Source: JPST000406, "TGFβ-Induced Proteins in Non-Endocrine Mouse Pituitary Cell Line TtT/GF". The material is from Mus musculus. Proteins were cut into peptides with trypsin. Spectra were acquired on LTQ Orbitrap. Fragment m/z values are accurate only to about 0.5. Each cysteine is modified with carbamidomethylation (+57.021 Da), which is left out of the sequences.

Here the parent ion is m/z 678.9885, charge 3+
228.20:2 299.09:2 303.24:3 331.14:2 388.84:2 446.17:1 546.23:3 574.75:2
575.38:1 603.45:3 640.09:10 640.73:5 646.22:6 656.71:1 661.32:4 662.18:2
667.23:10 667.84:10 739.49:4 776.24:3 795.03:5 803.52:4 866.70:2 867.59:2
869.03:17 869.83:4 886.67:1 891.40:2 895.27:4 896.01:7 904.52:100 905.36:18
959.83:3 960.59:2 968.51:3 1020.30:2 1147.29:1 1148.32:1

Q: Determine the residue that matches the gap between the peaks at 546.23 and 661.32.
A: gap=115.09; residue=aspartate (D); residue mass=115.03

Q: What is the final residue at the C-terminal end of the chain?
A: R, that is, arginine.

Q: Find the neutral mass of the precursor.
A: 2033.944 Da. Working: subtract the proton mass 1.00728 from the m/z, then multiply by 3.

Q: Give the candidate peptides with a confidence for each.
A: VQAMQISEKEDDDNEKR
Conf.: very high, 99%

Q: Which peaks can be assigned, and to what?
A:
228.20: b2
303.24: y2
546.23: y4
603.45: y15^3
640.09: y16-18^3
646.22: y16^3
661.32: y5
662.18: y5 iso1
739.49: y12^2
776.24: y6
803.52: y13^2
869.03: y14^2
904.52: y15^2
968.51: y16^2
1020.30: y8

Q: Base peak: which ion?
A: That peak, m/z 904.52, is y15^2: the last 15 residues (AMQISEKEDDDNEKR), charge 2+.